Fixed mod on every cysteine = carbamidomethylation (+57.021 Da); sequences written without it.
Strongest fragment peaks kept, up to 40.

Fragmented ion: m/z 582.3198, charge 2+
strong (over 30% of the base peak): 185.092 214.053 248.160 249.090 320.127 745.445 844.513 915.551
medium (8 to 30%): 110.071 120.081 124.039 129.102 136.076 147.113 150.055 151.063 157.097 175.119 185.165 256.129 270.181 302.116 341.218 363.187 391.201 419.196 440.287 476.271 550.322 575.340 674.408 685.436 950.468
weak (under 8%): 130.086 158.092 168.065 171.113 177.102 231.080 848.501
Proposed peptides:
1. TM(+15.99)AVAVVLDTK (high)
PTMs: oxidation on M2; Chemical formula: C50H90N12O17S; Error: -1.5 ppm; Share of listed intensity explained: 73%; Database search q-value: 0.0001
Fragment ions: 129.10 y1-H2O | 130.09 y1-NH3 | 147.11 y1 | 171.11 int. AV | 185.09 b2-CH4SO | 231.08 b2-H2O | 248.16 y2 | 249.09 b2 | 256.13 b3-CH4SO | 270.18 int. VAV | 302.12 b3-H2O | 320.13 b3 | 341.22 int. AVAV | 363.19 y3 | 391.20 a4 | 419.20 b4 | 476.27 y4 | 550.32 p-CH4SO(2+) | 575.34 y5 | 674.41 y6 | 745.45 y7 | 844.51 y8 | 915.55 y9

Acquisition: The peptides come from proteins digested with trypsin. Acquisition: HCD on Orbitrap Exploris 480.